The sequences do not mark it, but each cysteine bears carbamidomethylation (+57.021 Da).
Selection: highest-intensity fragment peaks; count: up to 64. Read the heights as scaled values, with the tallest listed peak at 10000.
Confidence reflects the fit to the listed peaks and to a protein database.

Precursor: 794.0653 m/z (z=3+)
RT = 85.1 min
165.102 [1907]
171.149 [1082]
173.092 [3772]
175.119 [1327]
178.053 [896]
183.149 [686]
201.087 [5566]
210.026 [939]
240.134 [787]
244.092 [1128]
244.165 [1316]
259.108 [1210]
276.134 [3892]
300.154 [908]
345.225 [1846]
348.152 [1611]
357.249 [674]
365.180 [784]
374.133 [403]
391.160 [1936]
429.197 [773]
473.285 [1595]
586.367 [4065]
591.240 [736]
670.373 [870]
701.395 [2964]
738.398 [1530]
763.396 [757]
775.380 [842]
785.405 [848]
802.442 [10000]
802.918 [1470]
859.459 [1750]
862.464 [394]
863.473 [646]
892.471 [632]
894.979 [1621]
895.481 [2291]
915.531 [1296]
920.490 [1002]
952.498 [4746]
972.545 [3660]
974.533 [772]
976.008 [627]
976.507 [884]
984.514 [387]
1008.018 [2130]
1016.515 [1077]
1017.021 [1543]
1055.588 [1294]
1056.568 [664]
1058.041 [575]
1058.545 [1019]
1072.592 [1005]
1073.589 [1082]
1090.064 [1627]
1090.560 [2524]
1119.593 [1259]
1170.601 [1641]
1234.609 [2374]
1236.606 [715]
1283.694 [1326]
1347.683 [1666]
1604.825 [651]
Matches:
  AEFQDALEKLN[Deamidated]M[Oxidation]GITDLQGLR picked at isotope +1 (good, 90%)
Calculated mass: 2378.1788 Da
Neutral mass: 2379.174 Da (M+1 peak)
Residues the ladder does not order: A1-E2, G19-L20
Assignments: {"a(2)": 173.092, "y(1)": 175.119, "b(2)": 201.087, "QD internal": 244.092, "FQ internal": 276.134, "DAL internal": 300.154, "y(3)": 345.225, "b(3)": 348.152, "FQD internal": 391.160, "DALE internal": 429.197, "y(4)": 473.285, "y(5)": 586.367, "b(5)": 591.240, "y(6)": 701.395, "y(13)²⁺": 738.398, "y(7)-NH3": 785.405, "y(7)": 802.442, "y(14)²⁺": 802.918, "y(15)²⁺": 859.459, "y(16)²⁺": 894.979, "y(16)²⁺ 13C": 895.481, "y(8)": 915.531, "y(17)-CH4SO²⁺": 920.490, "y(17)²⁺": 952.498, "y(9)": 972.545, "y(18)-NH3²⁺": 1008.018, "y(18)²⁺": 1016.515, "y(18)²⁺ 13C": 1017.021, "y(10)-CH4SO": 1055.588, "y(19)²⁺": 1090.064, "y(19)²⁺ 13C": 1090.560, "y(10)": 1119.593, "y(11)": 1234.609, "y(12)-CH4SO": 1283.694, "y(12)": 1347.683, "y(14)": 1604.825}

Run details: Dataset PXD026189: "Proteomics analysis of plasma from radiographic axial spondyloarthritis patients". Sample origin: Homo sapiens. The sample: material: depleted plasma; treatment: adalimumab; clinical group: axial spondyloarthritis, responder. Peptides were generated by digestion with trypsin. Acquired on Q Exactive HF.